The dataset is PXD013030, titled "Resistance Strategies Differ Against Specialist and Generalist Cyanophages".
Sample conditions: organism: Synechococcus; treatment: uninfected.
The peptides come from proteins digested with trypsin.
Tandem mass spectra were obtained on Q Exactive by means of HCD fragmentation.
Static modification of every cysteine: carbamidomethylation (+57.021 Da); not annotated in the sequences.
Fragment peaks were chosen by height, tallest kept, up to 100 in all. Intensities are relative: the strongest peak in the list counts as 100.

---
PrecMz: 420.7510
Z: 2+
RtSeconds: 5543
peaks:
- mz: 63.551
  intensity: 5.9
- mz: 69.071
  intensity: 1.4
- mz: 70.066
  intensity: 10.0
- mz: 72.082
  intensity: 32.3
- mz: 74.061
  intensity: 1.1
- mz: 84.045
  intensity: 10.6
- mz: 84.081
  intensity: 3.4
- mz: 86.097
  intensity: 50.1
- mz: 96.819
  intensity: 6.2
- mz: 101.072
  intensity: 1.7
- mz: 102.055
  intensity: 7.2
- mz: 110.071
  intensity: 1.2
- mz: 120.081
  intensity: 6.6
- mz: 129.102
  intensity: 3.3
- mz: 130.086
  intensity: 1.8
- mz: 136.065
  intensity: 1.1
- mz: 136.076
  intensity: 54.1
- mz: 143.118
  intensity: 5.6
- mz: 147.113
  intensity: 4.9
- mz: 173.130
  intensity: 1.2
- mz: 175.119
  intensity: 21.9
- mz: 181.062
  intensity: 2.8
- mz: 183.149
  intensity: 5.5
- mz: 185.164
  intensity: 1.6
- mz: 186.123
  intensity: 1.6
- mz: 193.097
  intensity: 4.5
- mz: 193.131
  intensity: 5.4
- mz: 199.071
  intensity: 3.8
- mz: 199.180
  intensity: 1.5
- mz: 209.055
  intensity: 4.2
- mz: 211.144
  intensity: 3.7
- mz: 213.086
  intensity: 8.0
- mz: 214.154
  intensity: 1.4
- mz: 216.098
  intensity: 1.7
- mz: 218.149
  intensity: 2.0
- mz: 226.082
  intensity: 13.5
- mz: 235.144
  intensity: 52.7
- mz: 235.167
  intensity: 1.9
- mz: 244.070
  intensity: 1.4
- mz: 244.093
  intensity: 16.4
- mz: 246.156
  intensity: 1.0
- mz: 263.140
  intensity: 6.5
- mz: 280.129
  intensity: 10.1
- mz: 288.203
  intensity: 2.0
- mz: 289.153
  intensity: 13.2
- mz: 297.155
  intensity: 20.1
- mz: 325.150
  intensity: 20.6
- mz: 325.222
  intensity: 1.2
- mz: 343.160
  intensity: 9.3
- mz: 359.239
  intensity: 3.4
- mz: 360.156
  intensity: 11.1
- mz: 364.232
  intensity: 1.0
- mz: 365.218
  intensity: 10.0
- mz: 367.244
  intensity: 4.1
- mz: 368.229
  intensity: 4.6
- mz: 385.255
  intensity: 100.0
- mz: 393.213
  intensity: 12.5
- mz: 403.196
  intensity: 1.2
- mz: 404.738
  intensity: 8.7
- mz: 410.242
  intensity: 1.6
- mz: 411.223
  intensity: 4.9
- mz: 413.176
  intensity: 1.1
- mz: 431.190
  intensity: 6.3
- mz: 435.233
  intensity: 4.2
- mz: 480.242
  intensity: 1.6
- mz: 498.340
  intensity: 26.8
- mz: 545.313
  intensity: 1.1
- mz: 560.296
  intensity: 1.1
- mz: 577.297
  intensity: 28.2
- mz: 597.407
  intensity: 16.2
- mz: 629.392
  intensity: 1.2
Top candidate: ENVIPLR (prob. 0.98)
Elemental formula: C37H65N11O11 | Theoretical neutral mass: 839.4865 Da | Backbone bonds with an ion: 5 of 6 | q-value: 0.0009
Assignments:
ion	m/z
y3	385.255
imm(L/I)	86.097
imm(V)	72.082
y4	498.340
y1	175.119
b3-H2O	325.150
b2	244.093
y5	597.407
b2-H2O	226.082
imm(E-H2O)	84.045
imm(P)	70.066
b3	343.160
a1	102.055
IP-CO internal	183.149
y3-NH3	368.229
y3-H2O	367.244
IP internal	211.144
y2	288.203
a2	216.098